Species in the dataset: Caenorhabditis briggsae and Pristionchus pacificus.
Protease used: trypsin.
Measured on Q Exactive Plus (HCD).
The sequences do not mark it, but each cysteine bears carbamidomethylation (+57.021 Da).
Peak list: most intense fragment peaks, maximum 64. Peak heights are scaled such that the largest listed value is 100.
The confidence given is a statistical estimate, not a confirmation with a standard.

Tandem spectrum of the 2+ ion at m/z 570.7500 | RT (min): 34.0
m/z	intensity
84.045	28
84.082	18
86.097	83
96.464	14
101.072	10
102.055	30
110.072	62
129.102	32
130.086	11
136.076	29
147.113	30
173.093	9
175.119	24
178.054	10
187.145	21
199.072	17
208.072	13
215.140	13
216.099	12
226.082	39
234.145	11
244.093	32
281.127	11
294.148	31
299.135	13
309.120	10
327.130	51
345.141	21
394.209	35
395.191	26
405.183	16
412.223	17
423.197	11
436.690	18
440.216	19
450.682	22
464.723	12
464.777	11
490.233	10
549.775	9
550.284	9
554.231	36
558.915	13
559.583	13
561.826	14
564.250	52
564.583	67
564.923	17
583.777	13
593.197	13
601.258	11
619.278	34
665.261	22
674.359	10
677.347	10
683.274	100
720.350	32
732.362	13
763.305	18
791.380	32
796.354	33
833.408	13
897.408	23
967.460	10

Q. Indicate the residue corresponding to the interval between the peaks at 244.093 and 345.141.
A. For a gap of 101.048, the match is threonine (T), with residue mass 101.048.

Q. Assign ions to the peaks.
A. y(1) at 147.11, y(2) at 294.15, y(4) at 554.23, y(5) at 683.27, y(6) at 796.35, y(7) at 897.41, b(2) at 244.09, b(3) at 345.14, y(1)-H2O at 129.10, y(1)-NH3 at 130.09, y(3)-H2O at 405.18, y(4)-CH4SO at 490.23, y(5)-CH4SO at 619.28, y(5)-H2O at 665.26, y(6)-CH4SO at 732.36, y(7)-CH4SO at 833.41, b(2)-H2O at 226.08, b(3)-H2O at 327.13, b(4)-H2O at 440.22, a(1) at 102.06, a(2) at 216.10, TI-CO internal at 187.15, TI internal at 215.14, Imm-E-H2O at 84.05, Imm-K-NH3 at 84.08, Imm-L/I at 86.10

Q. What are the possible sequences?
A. ENTIEMEM[Oxidation]K, firm